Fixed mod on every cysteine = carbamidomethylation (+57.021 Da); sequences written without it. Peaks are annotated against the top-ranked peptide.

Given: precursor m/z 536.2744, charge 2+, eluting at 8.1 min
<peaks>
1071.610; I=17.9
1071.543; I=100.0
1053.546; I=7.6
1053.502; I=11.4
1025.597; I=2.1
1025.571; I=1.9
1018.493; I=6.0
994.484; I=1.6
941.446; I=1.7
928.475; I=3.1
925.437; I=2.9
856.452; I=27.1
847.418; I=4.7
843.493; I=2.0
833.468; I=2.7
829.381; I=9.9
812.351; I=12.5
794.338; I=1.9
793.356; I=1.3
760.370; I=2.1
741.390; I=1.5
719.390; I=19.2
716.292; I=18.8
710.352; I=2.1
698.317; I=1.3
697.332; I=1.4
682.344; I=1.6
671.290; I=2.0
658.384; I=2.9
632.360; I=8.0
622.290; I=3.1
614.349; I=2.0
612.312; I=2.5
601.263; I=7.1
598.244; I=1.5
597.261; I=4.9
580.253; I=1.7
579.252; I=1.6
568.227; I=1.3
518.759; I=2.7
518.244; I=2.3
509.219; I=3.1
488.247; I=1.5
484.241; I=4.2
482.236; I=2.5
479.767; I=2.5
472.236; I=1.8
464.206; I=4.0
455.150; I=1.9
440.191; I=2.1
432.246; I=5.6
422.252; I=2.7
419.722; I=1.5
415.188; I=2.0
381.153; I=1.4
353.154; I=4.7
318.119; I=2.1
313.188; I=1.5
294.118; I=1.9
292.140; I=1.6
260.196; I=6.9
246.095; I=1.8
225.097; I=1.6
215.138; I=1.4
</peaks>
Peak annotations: y_2 +LK = 260.196 | y_4 +GD = 432.246 | y_6 +SI = 632.360 | y_7 +S = 719.390 | y_8 +H = 856.452 | b_3 +SQH = 353.154 | b_4 +S = 440.191 | b_7 +SIG = 697.332 | b_8 +D = 812.351 | b_9 +L = 925.437 | y_6-18 = 614.349 | y_8-18^2 = 419.722 | y_9-17^2 = 484.241 | b_6-18 = 622.290 | b_8-18 = 794.338 | p = 1071.543
Potential peptides:
1) SQHSSIGDLK	99%
Formula: C44H74N14O17; Calculated mass: 1070.5356 Da; Mass error: -1.3 ppm; Share of listed intensity explained: 55%; Source protein: Nitrogen permease reactivator protein (NPR1, P22211); Species: Saccharomyces cerevisiae; Stretches of unproven order: S1-Q2, S5-I6

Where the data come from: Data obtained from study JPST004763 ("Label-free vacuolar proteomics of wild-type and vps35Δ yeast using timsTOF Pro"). The biological material was derived from Saccharomyces cerevisiae. Recorded for this sample: strain: BY4741; material: isolated vacuoles; genotype: vps35 deletion; time: stationary phase. Protease used: trypsin. The mass spectrometer was timsTOF Pro.